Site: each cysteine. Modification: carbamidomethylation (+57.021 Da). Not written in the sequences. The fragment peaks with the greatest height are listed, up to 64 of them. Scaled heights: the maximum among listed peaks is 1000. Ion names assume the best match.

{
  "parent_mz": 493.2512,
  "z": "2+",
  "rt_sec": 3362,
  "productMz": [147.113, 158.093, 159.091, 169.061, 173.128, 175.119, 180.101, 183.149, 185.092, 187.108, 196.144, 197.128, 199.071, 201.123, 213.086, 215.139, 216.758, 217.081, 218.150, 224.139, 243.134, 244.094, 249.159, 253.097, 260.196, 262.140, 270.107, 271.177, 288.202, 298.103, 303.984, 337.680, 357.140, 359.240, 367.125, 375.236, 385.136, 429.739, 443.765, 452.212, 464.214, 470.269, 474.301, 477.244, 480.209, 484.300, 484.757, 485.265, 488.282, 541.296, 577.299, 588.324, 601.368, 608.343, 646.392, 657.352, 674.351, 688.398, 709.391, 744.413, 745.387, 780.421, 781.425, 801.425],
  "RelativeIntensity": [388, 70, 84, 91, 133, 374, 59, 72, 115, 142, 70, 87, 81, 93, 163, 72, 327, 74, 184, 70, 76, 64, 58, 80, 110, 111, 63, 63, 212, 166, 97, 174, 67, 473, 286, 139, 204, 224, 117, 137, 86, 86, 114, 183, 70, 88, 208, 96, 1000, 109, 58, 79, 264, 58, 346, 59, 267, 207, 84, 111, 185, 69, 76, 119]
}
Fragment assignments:
- y1+, 175.119
- y2+, 288.202
- y3+, 359.240
- y4+, 488.282
- y5+, 601.368
- y6+, 688.398
- b2+, 169.061
- b3+, 298.103
- b4+, 385.136
- y1-NH3+, 158.093
- y2-NH3+, 271.177
- y4-H2O+, 470.269
- b4-H2O+, 367.125
- b5-H2O+, 480.209
- a3+, 270.107
- a4+, 357.140
Top hit: [-17.0265]-QGESLEALR (confidence 99%)
Chemical formula: C41H68N12O16; Monoisotopic mass: 984.4876 Da; Error: +0.2 ppm; Share of listed intensity explained: 38%; Species: Bos taurus; Observed mass: 984.488 Da; Order not fixed by the main ion series: Q1-G2

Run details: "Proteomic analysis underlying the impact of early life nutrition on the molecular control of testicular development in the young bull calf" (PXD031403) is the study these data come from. The biological source of the sample is Bos taurus. Testis tissue homogenized, digested with PreOmics iST kit; label-free DDA on Q Exactive HF-X with M-Class UPLC, C18 column, 85 min gradient. Recorded for this sample: material: testes parenchyma. Protein cleavage by trypsin. The spectra were recorded with HCD fragmentation.